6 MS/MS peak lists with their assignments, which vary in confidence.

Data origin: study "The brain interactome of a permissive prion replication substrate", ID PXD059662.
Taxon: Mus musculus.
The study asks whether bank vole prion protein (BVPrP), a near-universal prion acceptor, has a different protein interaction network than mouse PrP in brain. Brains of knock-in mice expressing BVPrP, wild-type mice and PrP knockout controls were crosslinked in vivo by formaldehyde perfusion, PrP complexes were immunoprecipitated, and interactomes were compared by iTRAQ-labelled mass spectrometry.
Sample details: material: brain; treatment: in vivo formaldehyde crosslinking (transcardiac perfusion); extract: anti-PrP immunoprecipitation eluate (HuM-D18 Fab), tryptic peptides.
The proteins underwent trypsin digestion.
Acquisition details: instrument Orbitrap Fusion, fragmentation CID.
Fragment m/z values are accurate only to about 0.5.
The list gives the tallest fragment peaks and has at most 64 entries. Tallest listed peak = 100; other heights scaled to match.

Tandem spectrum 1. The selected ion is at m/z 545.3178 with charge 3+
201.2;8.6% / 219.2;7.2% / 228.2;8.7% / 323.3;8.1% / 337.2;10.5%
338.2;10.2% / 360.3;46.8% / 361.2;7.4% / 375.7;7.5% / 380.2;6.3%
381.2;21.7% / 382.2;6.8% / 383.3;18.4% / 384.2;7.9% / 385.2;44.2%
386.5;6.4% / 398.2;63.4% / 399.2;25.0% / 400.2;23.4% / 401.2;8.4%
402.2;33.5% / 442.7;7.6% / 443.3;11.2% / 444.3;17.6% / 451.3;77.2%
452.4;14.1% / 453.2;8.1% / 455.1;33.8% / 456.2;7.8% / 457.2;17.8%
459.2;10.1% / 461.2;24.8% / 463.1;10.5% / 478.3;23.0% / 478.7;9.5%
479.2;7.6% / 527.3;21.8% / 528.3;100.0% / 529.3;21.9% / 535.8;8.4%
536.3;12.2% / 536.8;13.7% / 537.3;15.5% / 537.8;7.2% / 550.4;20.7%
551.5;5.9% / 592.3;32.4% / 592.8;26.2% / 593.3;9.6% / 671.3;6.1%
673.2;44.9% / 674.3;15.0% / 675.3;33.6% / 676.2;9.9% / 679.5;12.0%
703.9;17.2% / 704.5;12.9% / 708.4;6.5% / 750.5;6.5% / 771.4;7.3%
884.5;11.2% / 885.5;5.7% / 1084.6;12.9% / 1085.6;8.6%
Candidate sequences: {"NLDLDSIIAEVK(itraq8)": "90%"}
Molecular formula: C65[13C]7H124N17[15N]O24; Theoretical neutral mass: 1632.9241 Da; Error: +4.6 ppm; Neutral mass: 1632.932 Da
What each peak is: {"228.2": "b2", "375.7": "y4++", "386.5": "b7++", "442.7": "b8++", "451.3": "y1", "452.4": "y1 13C", "478.3": "b9++", "550.4": "y2", "551.5": "y2 13C", "592.3": "b11++", "679.5": "y3", "703.9": "y10++", "750.5": "y4", "771.4": "b7", "884.5": "b8", "885.5": "b8 13C", "1084.6": "b10", "1085.6": "b10 13C"}

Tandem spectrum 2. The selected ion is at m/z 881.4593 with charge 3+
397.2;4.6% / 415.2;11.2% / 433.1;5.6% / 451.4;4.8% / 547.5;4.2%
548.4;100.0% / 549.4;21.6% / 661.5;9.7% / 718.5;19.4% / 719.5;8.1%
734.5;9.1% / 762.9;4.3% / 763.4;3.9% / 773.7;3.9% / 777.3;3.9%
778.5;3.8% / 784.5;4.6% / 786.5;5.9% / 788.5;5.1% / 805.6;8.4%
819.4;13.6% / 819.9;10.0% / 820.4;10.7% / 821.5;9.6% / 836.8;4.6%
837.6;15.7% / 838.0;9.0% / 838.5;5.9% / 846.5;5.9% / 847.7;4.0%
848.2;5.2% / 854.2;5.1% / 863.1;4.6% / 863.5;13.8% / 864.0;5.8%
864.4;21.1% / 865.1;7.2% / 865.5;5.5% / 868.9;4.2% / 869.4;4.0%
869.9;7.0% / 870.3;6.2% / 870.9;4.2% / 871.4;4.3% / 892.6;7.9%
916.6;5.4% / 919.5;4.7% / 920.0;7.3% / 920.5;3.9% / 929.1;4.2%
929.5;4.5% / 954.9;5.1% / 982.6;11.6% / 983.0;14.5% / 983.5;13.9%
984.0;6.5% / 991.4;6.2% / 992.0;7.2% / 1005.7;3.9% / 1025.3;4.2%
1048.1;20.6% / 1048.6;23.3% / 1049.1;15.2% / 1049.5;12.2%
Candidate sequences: {"VAMQDATAQMAMLQFISSGLPK(itraq8)": "99%"}
Molecular formula: C108[13C]7H192N29[15N]O34S3; Theoretical neutral mass: 2641.3585 Da; Error: -0.9 ppm; Protein's organism: Mus musculus; Neutral mass: 2641.356 Da
What each peak is: {"451.4": "y1", "548.4": "y2", "549.4": "y2 13C", "661.5": "y3", "718.5": "y4", "719.5": "y4 13C", "762.9": "y11++", "805.6": "y5", "819.4": "b15++", "864.4": "y13++", "892.6": "y6", "916.6": "b9", "982.6": "b19-H2O++", "991.4": "b19++", "1005.7": "y7", "1048.1": "b20++"}

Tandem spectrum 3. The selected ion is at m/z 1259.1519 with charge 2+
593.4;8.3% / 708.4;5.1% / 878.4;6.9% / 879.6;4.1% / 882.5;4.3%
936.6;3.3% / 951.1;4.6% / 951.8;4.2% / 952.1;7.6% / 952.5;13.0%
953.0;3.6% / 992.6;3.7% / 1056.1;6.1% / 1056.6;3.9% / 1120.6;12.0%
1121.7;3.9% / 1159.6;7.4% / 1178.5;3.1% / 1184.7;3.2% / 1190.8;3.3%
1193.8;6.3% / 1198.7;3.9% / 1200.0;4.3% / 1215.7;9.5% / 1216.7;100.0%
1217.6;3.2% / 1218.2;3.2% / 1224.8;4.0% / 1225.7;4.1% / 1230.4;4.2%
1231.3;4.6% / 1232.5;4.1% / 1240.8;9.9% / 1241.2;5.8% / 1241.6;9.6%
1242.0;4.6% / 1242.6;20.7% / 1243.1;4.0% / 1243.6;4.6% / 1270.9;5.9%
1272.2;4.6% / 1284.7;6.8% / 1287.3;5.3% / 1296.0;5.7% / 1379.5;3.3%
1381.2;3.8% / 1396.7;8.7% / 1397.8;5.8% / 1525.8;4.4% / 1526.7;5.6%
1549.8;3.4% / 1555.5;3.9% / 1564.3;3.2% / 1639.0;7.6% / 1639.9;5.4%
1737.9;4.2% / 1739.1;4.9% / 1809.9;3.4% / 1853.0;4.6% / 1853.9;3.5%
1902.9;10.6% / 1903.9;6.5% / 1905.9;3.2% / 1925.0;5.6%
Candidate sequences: {"LGEHNIDVLEGGEQFIDAEK(itraq8)": "75%", "none of these": "25%"}
Neutral mass: 2516.289 Da
What each peak is: {"878.4": "b8", "1120.6": "b10", "1121.7": "b10 13C", "1159.6": "b11-H2O", "1216.7": "b12-H2O", "1526.7": "y11", "1639.0": "b15", "1739.1": "y13"}

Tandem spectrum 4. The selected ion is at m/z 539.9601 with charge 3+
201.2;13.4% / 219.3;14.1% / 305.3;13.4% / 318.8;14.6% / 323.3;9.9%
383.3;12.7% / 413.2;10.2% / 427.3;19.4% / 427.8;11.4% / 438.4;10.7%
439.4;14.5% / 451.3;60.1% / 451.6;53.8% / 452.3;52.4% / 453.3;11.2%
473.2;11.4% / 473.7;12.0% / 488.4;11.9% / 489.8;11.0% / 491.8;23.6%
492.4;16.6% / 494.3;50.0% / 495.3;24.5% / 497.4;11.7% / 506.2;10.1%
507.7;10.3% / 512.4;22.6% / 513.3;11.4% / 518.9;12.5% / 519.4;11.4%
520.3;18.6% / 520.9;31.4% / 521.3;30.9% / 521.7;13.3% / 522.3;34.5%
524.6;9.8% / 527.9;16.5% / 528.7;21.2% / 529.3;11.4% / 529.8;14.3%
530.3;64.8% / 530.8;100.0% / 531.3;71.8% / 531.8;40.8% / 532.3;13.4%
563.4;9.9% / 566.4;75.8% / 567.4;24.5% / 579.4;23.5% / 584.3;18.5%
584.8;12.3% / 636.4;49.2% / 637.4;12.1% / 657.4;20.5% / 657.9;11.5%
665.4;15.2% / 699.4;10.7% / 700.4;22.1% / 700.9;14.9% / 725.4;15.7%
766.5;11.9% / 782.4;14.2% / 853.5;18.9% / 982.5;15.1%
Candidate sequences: {"(itraq8)-FSWGAEGQK(itraq8)": "99%"}
Molecular formula: C60[13C]14H112N18[15N]2O20; Theoretical neutral mass: 1616.8772 Da; Error: -11.6 ppm; Neutral mass: 1616.858 Da
What each peak is: {"318.8": "y3++", "427.3": "b5++", "451.3": "y1", "491.8": "b6++", "520.3": "b7++", "521.3": "b2-H2O", "579.4": "y2", "636.4": "y3", "637.4": "y3 13C", "725.4": "b3", "782.4": "b4", "853.5": "b5", "982.5": "b6"}

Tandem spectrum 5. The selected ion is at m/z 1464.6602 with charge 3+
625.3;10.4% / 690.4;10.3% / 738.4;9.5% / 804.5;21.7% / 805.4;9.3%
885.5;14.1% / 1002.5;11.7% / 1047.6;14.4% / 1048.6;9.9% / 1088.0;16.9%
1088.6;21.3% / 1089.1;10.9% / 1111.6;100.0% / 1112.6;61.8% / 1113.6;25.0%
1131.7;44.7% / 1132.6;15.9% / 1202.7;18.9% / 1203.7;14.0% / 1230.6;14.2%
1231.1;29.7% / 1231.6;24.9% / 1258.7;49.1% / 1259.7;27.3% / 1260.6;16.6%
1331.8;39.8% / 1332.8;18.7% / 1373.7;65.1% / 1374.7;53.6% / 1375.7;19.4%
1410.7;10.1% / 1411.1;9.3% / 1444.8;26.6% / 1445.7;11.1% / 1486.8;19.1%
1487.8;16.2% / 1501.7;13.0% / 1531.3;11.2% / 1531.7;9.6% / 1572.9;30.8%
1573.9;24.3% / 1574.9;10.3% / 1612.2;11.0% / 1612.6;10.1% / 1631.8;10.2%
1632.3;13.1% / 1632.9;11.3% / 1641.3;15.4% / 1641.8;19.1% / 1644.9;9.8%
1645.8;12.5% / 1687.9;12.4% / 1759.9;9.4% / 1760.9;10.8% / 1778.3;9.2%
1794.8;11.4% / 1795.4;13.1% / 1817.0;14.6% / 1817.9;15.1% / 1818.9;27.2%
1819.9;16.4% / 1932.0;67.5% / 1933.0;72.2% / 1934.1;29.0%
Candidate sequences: {"(itraq8)-SLGQNPTEAELQ(deam)DMINEVDADGN(deam)GTIDFPEFLTM(ox)MAR": "25%", "(itraq8)-SLGQNPTEAELQDMIN(deam)EVDADGN(deam)GTIDFPEFLTMM(ox)AR": "20%", "(itraq8)-SLGQNPTEAELQDMIN(deam)EVDADGN(deam)GTIDFPEFLTM(ox)MAR": "20%", "none of these": "35%"}
The peaks do not settle the modification site.
Neutral mass: 4390.959 Da
What each peak is (first sequence): {"625.3": "y5", "690.4": "b4", "738.4": "y6", "804.5": "b5", "805.4": "b5 13C", "885.5": "y7", "1111.6": "y9", "1112.6": "y9 13C", "1131.7": "b8", "1132.6": "b8 13C", "1202.7": "b9", "1203.7": "b9 13C", "1230.6": "y22++", "1258.7": "y10", "1259.7": "y10 13C", "1331.8": "b10", "1332.8": "b10 13C", "1373.7": "y11", "1444.8": "b11 or b25-H2O++", "1486.8": "y12", "1487.8": "y12 13C", "1531.3": "y27++", "1632.3": "b28-H2O++", "1641.3": "b28++", "1644.9": "y14", "1645.8": "y14 13C", "1759.9": "y15", "1760.9": "y15 13C", "1794.8": "y32++", "1817.0": "y16", "1817.9": "y16 13C", "1818.9": "b31-H2O++", "1932.0": "y17"}

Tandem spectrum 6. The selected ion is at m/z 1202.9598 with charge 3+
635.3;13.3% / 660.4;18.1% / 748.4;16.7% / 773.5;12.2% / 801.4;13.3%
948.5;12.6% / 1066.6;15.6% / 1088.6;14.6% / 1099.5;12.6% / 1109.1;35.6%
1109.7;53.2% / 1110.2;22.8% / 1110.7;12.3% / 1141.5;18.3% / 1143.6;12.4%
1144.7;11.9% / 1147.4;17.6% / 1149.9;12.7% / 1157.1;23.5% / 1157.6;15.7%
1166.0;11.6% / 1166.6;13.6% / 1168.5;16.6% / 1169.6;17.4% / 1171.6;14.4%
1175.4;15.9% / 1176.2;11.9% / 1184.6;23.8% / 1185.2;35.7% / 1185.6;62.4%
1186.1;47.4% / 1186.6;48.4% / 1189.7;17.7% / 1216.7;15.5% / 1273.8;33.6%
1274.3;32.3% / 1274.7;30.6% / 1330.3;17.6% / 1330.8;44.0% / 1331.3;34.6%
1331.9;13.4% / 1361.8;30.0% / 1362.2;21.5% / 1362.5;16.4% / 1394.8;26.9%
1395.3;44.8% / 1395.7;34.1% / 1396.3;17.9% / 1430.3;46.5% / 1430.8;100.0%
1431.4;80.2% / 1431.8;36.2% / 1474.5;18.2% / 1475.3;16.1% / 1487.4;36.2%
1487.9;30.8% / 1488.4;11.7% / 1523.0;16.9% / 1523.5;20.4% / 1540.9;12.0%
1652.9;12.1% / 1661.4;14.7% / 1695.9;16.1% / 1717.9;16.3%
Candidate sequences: {"TAFDEAIAELDTLSEESYK(itraq8)DSTLIMQLLR": "90%"}
Molecular formula: C151[13C]7H256N37[15N]O55S; Theoretical neutral mass: 3605.8329 Da; Error: +6.8 ppm; Protein's organism: Mus musculus; Neutral mass: 3605.858 Da
What each peak is: {"635.3": "b6", "660.4": "y5", "748.4": "b7", "773.5": "y6", "801.4": "b8-H2O", "948.5": "b9", "1109.1": "y16++", "1166.0": "y17++", "1169.6": "y28+++", "1171.6": "y10-H2O", "1189.7": "y10", "1273.8": "y19++", "1330.3": "y20++", "1394.8": "y21++", "1430.3": "y22++", "1474.5": "b24++", "1717.9": "y27++"}